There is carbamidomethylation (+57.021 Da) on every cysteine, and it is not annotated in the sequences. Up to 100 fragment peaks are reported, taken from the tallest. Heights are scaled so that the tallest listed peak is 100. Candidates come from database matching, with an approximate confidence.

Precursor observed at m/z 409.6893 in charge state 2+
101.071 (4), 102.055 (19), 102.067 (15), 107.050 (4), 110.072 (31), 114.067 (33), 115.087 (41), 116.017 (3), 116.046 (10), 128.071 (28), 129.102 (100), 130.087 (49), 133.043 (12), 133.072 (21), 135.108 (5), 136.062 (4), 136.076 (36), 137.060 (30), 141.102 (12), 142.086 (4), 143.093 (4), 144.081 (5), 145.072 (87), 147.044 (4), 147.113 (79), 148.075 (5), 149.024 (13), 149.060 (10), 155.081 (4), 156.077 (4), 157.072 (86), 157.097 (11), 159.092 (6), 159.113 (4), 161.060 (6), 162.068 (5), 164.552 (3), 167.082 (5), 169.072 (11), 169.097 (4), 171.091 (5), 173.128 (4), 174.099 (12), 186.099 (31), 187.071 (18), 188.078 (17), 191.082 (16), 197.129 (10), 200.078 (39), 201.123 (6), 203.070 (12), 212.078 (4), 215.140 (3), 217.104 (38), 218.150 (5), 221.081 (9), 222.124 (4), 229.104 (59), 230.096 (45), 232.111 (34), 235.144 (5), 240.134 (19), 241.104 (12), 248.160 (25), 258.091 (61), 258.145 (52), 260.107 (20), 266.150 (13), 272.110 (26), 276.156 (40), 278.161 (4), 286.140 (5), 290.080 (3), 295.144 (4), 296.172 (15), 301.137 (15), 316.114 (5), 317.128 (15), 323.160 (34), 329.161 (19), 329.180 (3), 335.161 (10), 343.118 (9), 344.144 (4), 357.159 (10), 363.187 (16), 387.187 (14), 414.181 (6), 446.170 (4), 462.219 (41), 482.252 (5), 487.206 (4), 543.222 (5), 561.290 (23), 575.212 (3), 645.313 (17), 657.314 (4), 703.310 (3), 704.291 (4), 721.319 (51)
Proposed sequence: PCVGEEK [0.99]
Chemical formula: C33H55N9O13S
Precursor mass error: +0.1 ppm
Cleavages seen: 6 of 6
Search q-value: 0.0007
Source protein: DnaJ homolog subfamily C member 11 (Dnajc11, Q5U458)
Location: 517-523
Species: Mus musculus
Measured neutral mass: 817.364 Da
Cleavage: one end was not made by the enzyme
Order not fixed by the main ion series: none
Fragment matches:
- 102.055: immonium E
- 129.102: y1-H2O
- 130.087: y1-NH3
- 133.043: immonium C(cam)
- 147.113: y1
- 230.096: a2
- 258.091: b2
- 258.145: y2-H2O
- 276.156: y2
- 286.140: int. VGE
- 316.114: int. GEE
- 317.128: int. CVG
- 329.161: a3
- 357.159: b3
- 387.187: y3-H2O
- 414.181: b4
- 446.170: int. CVGE
- 462.219: y4
- 543.222: b5
- 561.290: y5
- 703.310: y6-H2O
- 704.291: y6-NH3
- 721.319: y6

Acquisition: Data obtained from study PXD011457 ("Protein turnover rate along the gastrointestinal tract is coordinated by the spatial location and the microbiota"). Sample organism: Mus musculus. Experimental condition: fraction: SAX fraction pH 3. Protease used: trypsin. Fragmentation was carried out by HCD.